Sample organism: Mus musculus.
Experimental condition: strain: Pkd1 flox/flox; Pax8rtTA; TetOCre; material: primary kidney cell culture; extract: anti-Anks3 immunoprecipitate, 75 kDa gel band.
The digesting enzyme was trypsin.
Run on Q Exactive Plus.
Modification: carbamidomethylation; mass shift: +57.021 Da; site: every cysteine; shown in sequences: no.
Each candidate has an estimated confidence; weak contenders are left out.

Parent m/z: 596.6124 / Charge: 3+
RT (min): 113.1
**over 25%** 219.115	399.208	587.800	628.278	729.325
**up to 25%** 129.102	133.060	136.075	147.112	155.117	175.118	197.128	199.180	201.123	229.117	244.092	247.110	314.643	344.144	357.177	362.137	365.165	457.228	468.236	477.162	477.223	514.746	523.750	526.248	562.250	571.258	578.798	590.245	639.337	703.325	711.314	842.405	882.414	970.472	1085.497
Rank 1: M[+15.9949]VDDLLDQITGGDHSR (99%)
PTMs: oxidation on M1
Chemical formula: C72H118N22O29S
Precursor mass error: -0.1 ppm
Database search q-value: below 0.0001
Protein match: Bromodomain-containing protein 9 (Brd9, Q3UQU0)
Position in protein: 438-453
Protein's organism: Mus musculus
Order not fixed by the main ion series: M1-V2, G12-D13, H14-S15
Interpreted peaks: 175.118 is y1 | 399.208 is y3 | 571.258 is y5 | 628.278 is y6 | 314.643 is y6++ | 729.325 is y7 | 365.165 is y7++ | 842.405 is y8 | 970.472 is y9 | 1085.497 is y10 | 247.110 is b2 | 362.137 is b3 | 477.162 is b4 | 590.245 is b5 | 703.325 is b6 | 711.314 is y7-H2O | 477.223 is y9-NH3++ | 526.248 is b5-CH4SO | 639.337 is b6-CH4SO | 882.414 is b8-CH4SO | 219.115 is a2 | 562.250 is a5 | 201.123 is int. DL-CO | 229.117 is int. DL | 244.092 is int. DQ | 344.144 is int. DDL | 357.177 is int. LDQ | 457.228 is int. DDLL